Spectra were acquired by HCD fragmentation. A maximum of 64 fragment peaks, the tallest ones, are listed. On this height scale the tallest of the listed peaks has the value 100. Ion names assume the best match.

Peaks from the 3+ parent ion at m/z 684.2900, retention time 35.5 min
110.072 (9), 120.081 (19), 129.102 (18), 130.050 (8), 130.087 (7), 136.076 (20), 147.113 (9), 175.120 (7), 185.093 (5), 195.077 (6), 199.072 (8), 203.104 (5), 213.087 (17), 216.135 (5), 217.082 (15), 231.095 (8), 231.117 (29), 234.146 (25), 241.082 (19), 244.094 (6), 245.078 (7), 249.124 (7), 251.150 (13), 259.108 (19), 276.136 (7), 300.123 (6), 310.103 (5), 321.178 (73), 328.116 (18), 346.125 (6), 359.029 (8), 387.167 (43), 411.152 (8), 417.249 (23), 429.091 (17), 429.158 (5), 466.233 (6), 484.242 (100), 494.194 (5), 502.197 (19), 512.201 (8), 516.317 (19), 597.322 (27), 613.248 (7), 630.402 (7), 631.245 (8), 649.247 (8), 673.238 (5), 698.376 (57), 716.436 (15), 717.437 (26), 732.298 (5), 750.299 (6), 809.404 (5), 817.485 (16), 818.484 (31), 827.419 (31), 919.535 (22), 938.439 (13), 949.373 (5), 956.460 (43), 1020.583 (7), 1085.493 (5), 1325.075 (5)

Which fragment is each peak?
y1 (147.11), y2 (234.15), y3 (321.18), y4 (484.24), y5 (597.32), y6 (698.38), y7 (827.42), y8 (956.46), y9 (1085.49), b5 (649.25), b6 (750.30), y1-H2O (129.10), y1-NH3 (130.09), y2-H2O (216.14), y4-H2O (466.23), y7-H2O (809.40), y8-H2O (938.44), b2-H2O (259.11), b3-H2O (387.17), b4-H2O (502.20), b5-H2O (631.25), a2 (249.12), int(TD-H2O) (199.07), int(TD) (217.08), int(QD) (244.09), int(DE) (245.08), int(FQ) (276.14), int(DET-H2O) (328.12), int(DET) (346.13), Imm-F (120.08), Imm-Y (136.08)

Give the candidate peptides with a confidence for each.
1. EFQDETDTEEETLYSSK: probable

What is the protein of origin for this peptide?
Carboxypeptidase D (CPD, O75976), residues 1363 to 1379.

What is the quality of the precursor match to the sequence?
The error is -2.8 ppm, given a calculated m/z of 684.2919.